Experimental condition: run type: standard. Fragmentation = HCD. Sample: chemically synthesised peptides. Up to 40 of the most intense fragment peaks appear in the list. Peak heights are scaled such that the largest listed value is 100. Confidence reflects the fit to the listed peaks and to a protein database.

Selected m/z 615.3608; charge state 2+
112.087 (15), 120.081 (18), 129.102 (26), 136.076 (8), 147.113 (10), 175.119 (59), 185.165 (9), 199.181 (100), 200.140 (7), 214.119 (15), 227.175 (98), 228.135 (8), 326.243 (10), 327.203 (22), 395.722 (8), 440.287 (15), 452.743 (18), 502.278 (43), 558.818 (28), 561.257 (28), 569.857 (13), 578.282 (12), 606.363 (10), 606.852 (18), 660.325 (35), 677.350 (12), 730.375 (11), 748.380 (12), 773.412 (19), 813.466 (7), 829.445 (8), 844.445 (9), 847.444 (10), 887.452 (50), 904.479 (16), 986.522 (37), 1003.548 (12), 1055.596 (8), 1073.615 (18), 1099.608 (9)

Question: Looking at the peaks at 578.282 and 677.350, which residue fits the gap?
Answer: That is a gap of 99.068, so it matches valine (V) (residue mass 99.068).

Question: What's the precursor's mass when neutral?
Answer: Neutral mass = 2 × (m/z − 1.00728) = 1228.707 Da.

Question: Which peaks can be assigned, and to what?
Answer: y(1) = 175.119; y(4) = 578.282; y(5) = 677.350; y(6)^2 = 395.722; y(7) = 904.479; y(7)^2 = 452.743; y(8) = 1003.548; y(8)^2 = 502.278; y(9)^2 = 558.818; b(2) = 227.175; b(3) = 326.243; b(4) = 440.287; b(9) = 1055.596; y(4)-17 = 561.257; y(5)-17 = 660.325; y(6)-17 = 773.412; y(7)-17 = 887.452; y(8)-17 = 986.522; y(9)-17 = 1099.608; a(2) = 199.181; precursor-17^2 = 606.852; int(NL-28) = 200.140; int(VN) = 214.119; int(NL) = 228.135; int(LVN) = 327.203; Imm-R-17 = 112.087

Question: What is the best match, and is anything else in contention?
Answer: LLVNLVC[Carbamidomethyl]SRR [firm, 99%]

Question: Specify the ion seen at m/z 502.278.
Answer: The peak at m/z 502.278 is the ion y(8)^2, which here means the last 8 residues (VNLVCSRR), charge 2+.

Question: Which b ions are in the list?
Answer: b2, b3, b4 and b9.

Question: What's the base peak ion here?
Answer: Assignment for m/z 199.181: a(2), i.e. the first 2 residues (LL), charge 1+, minus CO.